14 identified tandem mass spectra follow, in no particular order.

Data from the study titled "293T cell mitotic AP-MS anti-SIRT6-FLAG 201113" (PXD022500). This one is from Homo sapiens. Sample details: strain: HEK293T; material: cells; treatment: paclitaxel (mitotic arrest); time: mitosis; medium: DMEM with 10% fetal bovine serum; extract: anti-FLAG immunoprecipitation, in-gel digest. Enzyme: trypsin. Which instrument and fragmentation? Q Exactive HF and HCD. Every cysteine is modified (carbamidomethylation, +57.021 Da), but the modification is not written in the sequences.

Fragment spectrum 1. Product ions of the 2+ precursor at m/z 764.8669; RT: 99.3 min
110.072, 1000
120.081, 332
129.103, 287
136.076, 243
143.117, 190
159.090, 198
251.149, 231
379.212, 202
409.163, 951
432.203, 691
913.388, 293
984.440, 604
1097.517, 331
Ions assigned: 110.072 imm. H, 120.081 imm. F, 251.149 int(HL), 379.212 y3, 432.203 b3, 913.388 y7, 984.440 y8, 1097.517 y9
Sequence: FFHLAFEEEFGR
Confidence: 90%
Mass error: +3.0 ppm

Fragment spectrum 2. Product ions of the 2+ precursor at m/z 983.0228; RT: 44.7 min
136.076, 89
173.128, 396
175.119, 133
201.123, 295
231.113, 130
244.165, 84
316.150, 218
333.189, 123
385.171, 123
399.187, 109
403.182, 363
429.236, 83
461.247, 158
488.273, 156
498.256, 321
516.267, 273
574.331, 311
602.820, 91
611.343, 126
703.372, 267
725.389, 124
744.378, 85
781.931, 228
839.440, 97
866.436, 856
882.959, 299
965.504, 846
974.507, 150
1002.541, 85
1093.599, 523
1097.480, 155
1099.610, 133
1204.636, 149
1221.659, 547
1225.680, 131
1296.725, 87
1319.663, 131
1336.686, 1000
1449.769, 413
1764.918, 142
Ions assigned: 136.076 imm. Y, 173.128 a2, 175.119 y1, 201.123 b2, 316.150 int(SDL), 333.189 y3, 385.171 b4-18, 403.182 b4, 429.236 int(SDLI), 461.247 y4, 488.273 a5, 498.256 b5-18, 516.267 b5, 574.331 y5, 602.820 y10-17^2+, 703.372 y6, 725.389 y12^2+, 744.378 b7, 781.931 y13^2+, 839.440 y14^2+, 866.436 y7, 882.959 y15^2+, 965.504 y8, 974.507 prec-17^2+, 1093.599 y9, 1204.636 y10-17, 1221.659 y10, 1319.663 y11-17, 1336.686 y11, 1449.769 y12, 1764.918 y15
Sequence: TVSDLIDQKVYELQASR
Confidence: 99%
Mass error: +4.9 ppm

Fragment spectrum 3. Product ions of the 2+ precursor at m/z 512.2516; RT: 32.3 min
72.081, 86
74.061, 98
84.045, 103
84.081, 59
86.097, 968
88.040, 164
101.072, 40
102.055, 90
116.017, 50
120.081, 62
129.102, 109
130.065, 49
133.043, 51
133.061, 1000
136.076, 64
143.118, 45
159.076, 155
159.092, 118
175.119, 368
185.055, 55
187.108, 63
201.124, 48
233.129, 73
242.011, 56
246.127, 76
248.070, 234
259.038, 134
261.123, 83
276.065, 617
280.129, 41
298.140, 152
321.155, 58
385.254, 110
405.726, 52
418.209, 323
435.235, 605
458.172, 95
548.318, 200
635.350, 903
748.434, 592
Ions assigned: 86.097 imm. L/I, 88.040 a1, 133.043 imm. C(cam), 136.076 imm. Y, 175.119 y1, 201.124 int(LS), 233.129 int(PY-28), 248.070 a2, 261.123 int(PY), 276.065 b2, 321.155 y2-17, 418.209 y3-17, 435.235 y3, 458.172 b4-18, 548.318 y4, 635.350 y5, 748.434 y6
Sequence: DCLSIPYR
Confidence: 99%
Mass error: +3.1 ppm

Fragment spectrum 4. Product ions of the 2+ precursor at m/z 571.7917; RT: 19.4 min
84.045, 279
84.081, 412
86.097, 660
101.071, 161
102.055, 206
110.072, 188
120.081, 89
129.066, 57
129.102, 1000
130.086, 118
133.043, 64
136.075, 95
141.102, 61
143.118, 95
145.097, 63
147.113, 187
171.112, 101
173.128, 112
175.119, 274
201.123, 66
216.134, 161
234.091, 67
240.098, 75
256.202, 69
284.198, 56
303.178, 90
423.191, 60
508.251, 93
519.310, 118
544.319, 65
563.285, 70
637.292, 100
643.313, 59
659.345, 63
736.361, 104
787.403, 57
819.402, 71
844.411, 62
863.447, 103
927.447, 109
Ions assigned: 84.045 imm. E-18, 84.081 imm. K-17, 86.097 imm. L/I, 102.055 imm. E, 129.102 y1-18, 130.086 y1-17, 136.075 imm. Y, 147.113 y1, 216.134 b2, 423.191 y3, 563.285 prec-17^2+, 863.447 y7-64, 927.447 y7
Sequence: SKYDILM(ox)EK
Confidence: 90%
Mass error: -0.1 ppm

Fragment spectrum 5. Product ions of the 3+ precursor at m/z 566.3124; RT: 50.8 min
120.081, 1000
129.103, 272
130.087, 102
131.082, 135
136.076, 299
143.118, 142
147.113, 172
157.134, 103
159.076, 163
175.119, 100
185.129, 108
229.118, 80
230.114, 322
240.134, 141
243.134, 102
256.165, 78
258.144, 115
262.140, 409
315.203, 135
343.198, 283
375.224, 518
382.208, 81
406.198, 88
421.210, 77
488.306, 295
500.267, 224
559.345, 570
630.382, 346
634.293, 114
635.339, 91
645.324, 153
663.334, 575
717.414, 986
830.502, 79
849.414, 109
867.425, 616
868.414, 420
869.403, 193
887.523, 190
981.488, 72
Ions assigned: 120.081 imm. F, 129.103 y1-18, 130.087 y1-17, 131.082 int(SA-28), 136.076 imm. Y, 147.113 y1, 157.134 int(AI-28), 159.076 int(SA), 185.129 int(AI), 229.118 int(LD), 230.114 int(SAA), 240.134 b2-18, 243.134 int(EL), 256.165 int(AAI), 258.144 b2, 262.140 y2, 343.198 int(LSAA), 375.224 y3, 406.198 int(LEY), 488.306 y4, 500.267 b4, 559.345 y5, 630.382 y6, 635.339 a5, 645.324 b5-18, 663.334 b5, 717.414 y7, 830.502 y8, 849.414 b7-18, 867.425 b7, 887.523 y9
Sequence: KELEYFGLSAAILDK
Confidence: 99%
Mass error: +4.1 ppm

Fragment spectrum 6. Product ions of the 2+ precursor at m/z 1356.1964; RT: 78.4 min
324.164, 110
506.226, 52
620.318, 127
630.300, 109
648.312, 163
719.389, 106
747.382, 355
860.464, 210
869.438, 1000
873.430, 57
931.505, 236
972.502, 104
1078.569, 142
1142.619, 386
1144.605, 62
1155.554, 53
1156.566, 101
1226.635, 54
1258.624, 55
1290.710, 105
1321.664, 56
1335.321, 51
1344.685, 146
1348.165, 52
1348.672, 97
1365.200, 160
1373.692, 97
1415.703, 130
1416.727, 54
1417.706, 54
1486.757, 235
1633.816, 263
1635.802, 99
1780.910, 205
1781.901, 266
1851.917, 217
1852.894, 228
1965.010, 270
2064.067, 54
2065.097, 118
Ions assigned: 324.164 int(SHV), 620.318 a5, 630.300 b5-18, 648.312 b5, 719.389 a6, 747.382 b6, 860.464 b7, 873.430 y7, 931.505 b8, 972.502 y8, 1078.569 b9, 1142.619 y10, 1144.605 y21^2+, 1344.685 y12, 1415.703 y13, 1486.757 y14, 1633.816 y15, 1780.910 y16, 1781.901 y16 isotope, 1851.917 y17, 1965.010 y18, 2064.067 y19
Sequence: YFISHVLAFFAASDGIVNENLVER
Confidence: 99%
Mass error: +1.0 ppm

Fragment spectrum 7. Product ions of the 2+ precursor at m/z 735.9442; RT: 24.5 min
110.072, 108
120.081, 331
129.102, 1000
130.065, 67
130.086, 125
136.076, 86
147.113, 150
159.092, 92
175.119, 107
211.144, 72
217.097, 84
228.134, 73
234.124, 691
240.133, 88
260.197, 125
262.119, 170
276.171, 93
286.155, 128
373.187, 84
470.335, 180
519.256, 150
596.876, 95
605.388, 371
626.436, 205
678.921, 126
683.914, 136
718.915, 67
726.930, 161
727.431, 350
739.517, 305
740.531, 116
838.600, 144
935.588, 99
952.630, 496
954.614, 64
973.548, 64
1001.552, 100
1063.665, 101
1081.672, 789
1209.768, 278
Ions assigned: 120.081 imm. F, 129.102 y1-18, 130.086 y1-17, 147.113 y1, 211.144 int(PI), 234.124 a2, 260.197 y2, 262.119 b2, 276.171 int(FK), 373.187 b3-17, 470.335 y4, 519.256 b4, 596.876 y10-17^2+, 605.388 y10^2+, 626.436 y5, 678.921 y11^2+, 726.930 prec-18^2+, 727.431 prec-17^2+, 739.517 y6, 952.630 y8, 1001.552 b8, 1063.665 y9-18, 1081.672 y9, 1209.768 y10
Sequence: NFKENVIRPILK
Confidence: 99%
Mass error: +1.4 ppm

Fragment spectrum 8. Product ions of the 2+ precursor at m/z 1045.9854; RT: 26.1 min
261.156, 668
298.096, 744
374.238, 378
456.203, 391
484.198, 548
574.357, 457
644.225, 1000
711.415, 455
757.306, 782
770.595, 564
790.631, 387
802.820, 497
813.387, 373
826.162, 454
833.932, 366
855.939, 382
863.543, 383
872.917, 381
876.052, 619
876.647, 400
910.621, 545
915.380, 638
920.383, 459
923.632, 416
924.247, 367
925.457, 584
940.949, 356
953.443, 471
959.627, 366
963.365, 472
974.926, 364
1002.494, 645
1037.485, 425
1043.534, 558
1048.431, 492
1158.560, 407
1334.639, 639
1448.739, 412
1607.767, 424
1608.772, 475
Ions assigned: 261.156 y2, 298.096 int(CH), 374.238 y3, 456.203 a4, 484.198 b4, 574.357 y5, 644.225 b5, 711.415 y6, 757.306 b6, 802.820 b13^2+, 872.917 y14^2+, 920.383 b7, 1037.485 prec-17^2+, 1043.534 y9, 1048.431 b8, 1334.639 y11, 1607.767 y13, 1608.772 y13 isotope
Sequence: SVCHCLYQATCHSLLNK
Confidence: 99%
Mass error: +3.2 ppm

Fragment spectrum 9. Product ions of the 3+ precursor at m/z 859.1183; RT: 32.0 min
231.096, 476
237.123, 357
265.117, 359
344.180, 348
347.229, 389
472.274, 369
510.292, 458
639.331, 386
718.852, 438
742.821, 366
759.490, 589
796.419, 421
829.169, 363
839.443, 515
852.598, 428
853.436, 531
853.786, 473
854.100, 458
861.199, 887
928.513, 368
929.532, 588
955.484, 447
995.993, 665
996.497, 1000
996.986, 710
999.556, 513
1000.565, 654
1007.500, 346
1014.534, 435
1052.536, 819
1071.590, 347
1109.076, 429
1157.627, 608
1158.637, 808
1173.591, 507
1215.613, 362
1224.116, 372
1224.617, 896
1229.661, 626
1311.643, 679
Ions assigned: 344.180 int(TEI), 347.229 y3, 472.274 b4, 510.292 y4, 639.331 y5, 839.443 y7, 853.436 prec-17^3+, 995.993 y17^2+, 996.497 y17^2+ isotope, 1014.534 b9, 1052.536 y18^2+, 1109.076 y19^2+, 1173.591 y20^2+, 1215.613 y21-17^2+, 1224.116 y21^2+, 1224.617 y21^2+ isotope, 1311.643 y11
Sequence: KTEIISEVNHLDNDKSIEYTVK
Confidence: 99%
Mass error: +6.0 ppm

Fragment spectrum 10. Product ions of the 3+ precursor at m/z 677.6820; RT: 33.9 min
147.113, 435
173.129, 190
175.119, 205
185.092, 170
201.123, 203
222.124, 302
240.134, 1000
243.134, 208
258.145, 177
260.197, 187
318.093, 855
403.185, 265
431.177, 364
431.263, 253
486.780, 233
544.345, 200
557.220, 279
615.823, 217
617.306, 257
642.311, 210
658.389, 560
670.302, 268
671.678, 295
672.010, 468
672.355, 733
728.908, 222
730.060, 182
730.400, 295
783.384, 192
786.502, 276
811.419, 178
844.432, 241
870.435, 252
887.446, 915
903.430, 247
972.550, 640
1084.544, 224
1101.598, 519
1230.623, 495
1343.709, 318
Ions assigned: 147.113 y1, 240.134 b2-18, 243.134 int(LE), 258.145 b2, 260.197 y2, 318.093 int(SDD), 431.177 int(SDDI), 431.263 y4, 486.780 y9^2+, 544.345 y5, 557.220 b5-18, 615.823 y11^2+, 658.389 y6, 670.302 b6-18, 671.678 prec-18^3+, 672.010 prec-17^3+, 672.355 y12^2+, 728.908 y13^2+, 783.384 b7-18, 887.446 y16^2+, 972.550 y9, 1084.544 y10-17, 1101.598 y10, 1230.623 y11, 1343.709 y12
Sequence: EKSDDILEEGEKNLGNIK
Confidence: 99%
Mass error: +3.6 ppm

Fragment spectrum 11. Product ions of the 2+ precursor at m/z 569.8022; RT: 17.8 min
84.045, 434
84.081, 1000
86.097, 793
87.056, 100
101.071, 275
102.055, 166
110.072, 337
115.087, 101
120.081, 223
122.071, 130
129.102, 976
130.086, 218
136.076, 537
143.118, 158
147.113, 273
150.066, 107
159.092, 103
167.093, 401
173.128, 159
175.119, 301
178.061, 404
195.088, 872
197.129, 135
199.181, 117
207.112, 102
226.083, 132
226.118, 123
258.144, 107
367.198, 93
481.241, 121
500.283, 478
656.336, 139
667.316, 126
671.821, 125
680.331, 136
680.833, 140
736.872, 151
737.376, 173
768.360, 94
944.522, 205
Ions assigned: 84.045 imm. Q-17, 84.081 imm. K-17, 86.097 imm. L/I, 101.071 imm. Q, 110.072 imm. H, 120.081 imm. F, 129.102 y1-18, 130.086 y1-17, 147.113 y1, 167.093 a2, 195.088 b2, 258.144 y2-17, 500.283 y4, 944.522 y8
Sequence: GHPSFLPQQK
Confidence: 90%
Mass error: -2.8 ppm

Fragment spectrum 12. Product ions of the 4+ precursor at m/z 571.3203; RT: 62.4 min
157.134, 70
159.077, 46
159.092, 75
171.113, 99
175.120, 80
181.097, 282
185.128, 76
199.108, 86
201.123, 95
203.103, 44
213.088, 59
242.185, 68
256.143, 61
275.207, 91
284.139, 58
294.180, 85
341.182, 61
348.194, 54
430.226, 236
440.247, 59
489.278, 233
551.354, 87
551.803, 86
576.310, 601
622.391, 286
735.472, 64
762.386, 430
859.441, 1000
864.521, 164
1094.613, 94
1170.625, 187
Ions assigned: 157.134 a2, 159.077 int(AS), 159.092 imm. W, 171.113 int(VA), 175.120 y1, 181.097 int(PT-18), 185.128 b2, 199.108 int(PT), 201.123 int(SI), 256.143 int(PW-28), 284.139 int(PW), 341.182 b4-18, 430.226 y8^2+, 489.278 y5, 576.310 y6, 762.386 y7, 859.441 y8, 1094.613 b12-18, 1170.625 y11
Sequence: IASSIVAQTAGIPTLPWSGSGLR
Confidence: 90%
Mass error: +4.0 ppm

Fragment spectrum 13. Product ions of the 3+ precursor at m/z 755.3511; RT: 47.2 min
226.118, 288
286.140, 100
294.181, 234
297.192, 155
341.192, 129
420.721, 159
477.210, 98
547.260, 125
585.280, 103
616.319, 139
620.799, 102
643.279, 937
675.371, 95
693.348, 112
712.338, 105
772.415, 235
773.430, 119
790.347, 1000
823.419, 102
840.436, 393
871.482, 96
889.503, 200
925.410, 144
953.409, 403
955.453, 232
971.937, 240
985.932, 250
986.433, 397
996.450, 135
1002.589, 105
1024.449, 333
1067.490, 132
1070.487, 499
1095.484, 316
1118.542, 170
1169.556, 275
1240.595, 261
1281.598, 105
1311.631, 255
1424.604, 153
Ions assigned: 286.140 int(AVD), 294.181 y2, 420.721 y6^2+, 477.210 b7^2+, 547.260 int(FRNE), 585.280 y9^2+, 620.799 y10^2+, 643.279 b5, 790.347 b6, 840.436 y6, 925.410 a7, 953.409 b7, 955.453 y7, 985.932 b16^2+, 986.433 b16^2+ isotope, 996.450 a8, 1024.449 b8, 1067.490 a9, 1070.487 y8, 1095.484 b9, 1169.556 y9, 1240.595 y10, 1311.631 y11, 1424.604 b12
Sequence: RNEQDFYAAVDDFRNEFK
Confidence: 99%
Mass error: +0.9 ppm

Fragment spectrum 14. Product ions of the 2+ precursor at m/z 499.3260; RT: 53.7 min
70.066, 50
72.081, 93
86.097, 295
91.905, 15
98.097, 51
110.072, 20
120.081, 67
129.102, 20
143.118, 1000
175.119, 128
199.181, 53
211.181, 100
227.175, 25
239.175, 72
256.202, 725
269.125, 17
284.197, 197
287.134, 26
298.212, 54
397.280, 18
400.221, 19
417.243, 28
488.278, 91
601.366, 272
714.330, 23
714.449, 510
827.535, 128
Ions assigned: 86.097 imm. L/I, 175.119 y1, 199.181 a2, 227.175 b2, 256.202 a3, 284.197 b3, 298.212 int(LLA), 397.280 b4, 400.221 y3-17, 417.243 y3, 488.278 y4, 601.366 y5, 714.449 y6
Sequence: LLGLLAELR
Confidence: 90%
Also possible: LLGLAELLR - 5%
Different peptides fit this precursor.
Mass error: +4.3 ppm